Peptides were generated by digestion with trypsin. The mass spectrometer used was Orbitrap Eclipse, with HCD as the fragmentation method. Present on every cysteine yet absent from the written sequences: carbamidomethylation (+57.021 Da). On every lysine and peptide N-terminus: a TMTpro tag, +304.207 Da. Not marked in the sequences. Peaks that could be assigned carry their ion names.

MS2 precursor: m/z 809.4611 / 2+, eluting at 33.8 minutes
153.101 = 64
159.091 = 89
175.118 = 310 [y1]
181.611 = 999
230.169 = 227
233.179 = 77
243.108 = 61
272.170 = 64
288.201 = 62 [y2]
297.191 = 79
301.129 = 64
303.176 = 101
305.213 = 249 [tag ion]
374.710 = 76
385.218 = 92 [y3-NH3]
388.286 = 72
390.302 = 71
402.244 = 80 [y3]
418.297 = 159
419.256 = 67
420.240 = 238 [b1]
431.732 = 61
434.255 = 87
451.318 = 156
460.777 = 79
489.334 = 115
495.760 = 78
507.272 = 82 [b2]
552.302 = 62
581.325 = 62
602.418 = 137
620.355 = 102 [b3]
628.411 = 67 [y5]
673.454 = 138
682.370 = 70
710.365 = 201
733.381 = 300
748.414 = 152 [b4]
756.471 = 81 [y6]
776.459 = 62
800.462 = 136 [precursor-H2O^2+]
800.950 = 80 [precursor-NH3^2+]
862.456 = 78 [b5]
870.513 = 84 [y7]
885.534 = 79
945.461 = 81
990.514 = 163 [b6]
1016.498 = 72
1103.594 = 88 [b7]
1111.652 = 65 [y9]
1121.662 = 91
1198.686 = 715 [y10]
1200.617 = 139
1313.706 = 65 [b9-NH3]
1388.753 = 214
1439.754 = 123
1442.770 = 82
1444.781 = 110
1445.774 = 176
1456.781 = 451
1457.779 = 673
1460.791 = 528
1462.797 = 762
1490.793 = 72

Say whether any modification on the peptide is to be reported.
No, none to report.

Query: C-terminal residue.
Residue: arginine (R).

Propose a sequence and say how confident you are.
DSLQNQLINIR
P(correct): 0.99

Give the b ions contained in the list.
b1, b2, b3, b4, b5, b6 and b7.

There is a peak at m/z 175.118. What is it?
At m/z 175.118 the ion is y1, which denotes the last residue (R), charge 1+.

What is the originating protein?
Pleckstrin homology domain-containing family A member 6 (PLEKHA6, Q9Y2H5), residues 590 to 600.